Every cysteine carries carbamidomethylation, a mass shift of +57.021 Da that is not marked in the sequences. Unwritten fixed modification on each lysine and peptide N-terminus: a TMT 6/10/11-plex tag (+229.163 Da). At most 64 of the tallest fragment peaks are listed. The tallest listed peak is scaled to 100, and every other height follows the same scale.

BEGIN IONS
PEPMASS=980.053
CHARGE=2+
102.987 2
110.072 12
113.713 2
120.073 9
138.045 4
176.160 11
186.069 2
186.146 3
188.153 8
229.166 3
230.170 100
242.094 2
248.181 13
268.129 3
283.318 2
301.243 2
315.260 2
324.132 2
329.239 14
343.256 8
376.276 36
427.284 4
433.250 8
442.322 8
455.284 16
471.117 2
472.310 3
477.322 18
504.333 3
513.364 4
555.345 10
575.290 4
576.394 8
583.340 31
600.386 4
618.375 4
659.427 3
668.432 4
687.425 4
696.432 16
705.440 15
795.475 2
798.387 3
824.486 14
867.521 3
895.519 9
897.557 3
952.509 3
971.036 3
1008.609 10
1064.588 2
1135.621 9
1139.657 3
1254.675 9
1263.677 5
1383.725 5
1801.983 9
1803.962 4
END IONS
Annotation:
| m/z | ion |
|---|---|
| 376.276 | y1 |
| 477.322 | y2 |
| 576.394 | y3 |
| 705.440 | y4 |
| 1064.588 | y7 |
| 1135.621 | y8 |
| 1263.677 | y9 |
| 455.284 | b2 |
| 583.340 | b3 |
| 696.432 | b4 |
| 824.486 | b5 |
| 895.519 | b6 |
| 1008.609 | b7 |
| 1139.657 | b8 |
| 1254.675 | b9 |
| 1383.725 | b10 |
| 687.425 | y4-H2O |
| 427.284 | a2 |
| 555.345 | a3 |
| 668.432 | a4 |
| 971.036 | p-H2O++ |
| 230.170 | cleaved tag |
Peptide call: PQQIQALMDEVTK, 99%
Calculated mass: 1958.0912 Da | Cleavages seen: 11 of 12 | Measured neutral mass: 1958.091 Da | Residues whose order the peaks leave open: P1-Q2

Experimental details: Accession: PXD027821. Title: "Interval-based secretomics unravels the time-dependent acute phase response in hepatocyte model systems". This sample is of Homo sapiens origin. Secretomes dried, processed by SP3, digested with trypsin/LysC, TMT-labelled, pooled, high-pH reversed-phase fractionated into 8 fractions; nanoLC C18 50 cm, DDA on Q Exactive Plus or Orbitrap Fusion Lumos. The sample was digested using trypsin.